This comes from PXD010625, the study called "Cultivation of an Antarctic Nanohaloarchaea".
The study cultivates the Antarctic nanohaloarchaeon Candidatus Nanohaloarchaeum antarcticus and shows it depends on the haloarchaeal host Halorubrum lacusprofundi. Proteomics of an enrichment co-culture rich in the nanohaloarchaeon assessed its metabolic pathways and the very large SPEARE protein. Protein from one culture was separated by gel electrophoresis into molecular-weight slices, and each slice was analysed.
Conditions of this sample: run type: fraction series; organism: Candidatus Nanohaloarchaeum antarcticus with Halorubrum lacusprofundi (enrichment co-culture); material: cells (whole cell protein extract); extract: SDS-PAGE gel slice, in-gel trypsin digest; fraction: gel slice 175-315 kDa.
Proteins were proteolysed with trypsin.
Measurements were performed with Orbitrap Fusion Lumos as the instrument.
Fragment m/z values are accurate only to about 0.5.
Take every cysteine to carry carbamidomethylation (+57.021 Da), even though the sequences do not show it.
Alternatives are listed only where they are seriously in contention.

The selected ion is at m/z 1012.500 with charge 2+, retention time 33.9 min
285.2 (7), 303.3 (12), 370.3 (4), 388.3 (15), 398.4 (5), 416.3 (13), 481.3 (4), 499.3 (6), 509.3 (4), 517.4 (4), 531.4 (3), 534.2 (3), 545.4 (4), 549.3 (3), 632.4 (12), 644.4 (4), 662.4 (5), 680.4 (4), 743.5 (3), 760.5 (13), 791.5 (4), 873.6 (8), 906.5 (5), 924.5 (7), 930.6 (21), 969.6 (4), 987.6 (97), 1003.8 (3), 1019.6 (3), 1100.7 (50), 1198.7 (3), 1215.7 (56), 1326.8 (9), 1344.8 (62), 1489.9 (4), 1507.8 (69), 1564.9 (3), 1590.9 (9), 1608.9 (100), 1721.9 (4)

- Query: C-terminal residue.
  R (arginine).

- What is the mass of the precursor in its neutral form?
  Mass (neutral) 2022.985 Da, computed as (m/z − 1.00728) × 2.

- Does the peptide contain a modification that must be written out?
  No, there is none to report.

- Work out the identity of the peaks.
  b4-H2O at 285.2, y2 or b4 at 303.3, a5 at 388.3, b5 or y3 at 416.3, b6-H2O at 499.3, b6 at 517.4, y4 at 545.4, y5 at 632.4, b7-H2O at 662.4, b7 at 680.4, y6-NH3 at 743.5, y6 at 760.5, b8-H2O at 791.5, y7 at 873.6, b9-H2O at 906.5, b9 at 924.5, y8 at 930.6, y9-H2O at 969.6, y9 at 987.6, p-H2O^2 at 1003.8, b10-H2O at 1019.6, y10 at 1100.7, y11-NH3 at 1198.7, y11 at 1215.7, y12-H2O at 1326.8, y12 at 1344.8, y13-H2O at 1489.9, y13 at 1507.8, b16-H2O or y14-H2O at 1590.9, y14 at 1608.9

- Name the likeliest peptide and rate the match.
  TGSGITYEDIGGLQSEIQR
Probability: 0.99

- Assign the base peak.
  Peak m/z 1608.9 -> y14: the last 14 residues (TYEDIGGLQSEIQR), charge 1+.

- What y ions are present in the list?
  y4, y5, y6, y7, y8, y9, y10, y11, y12, y13 and y14.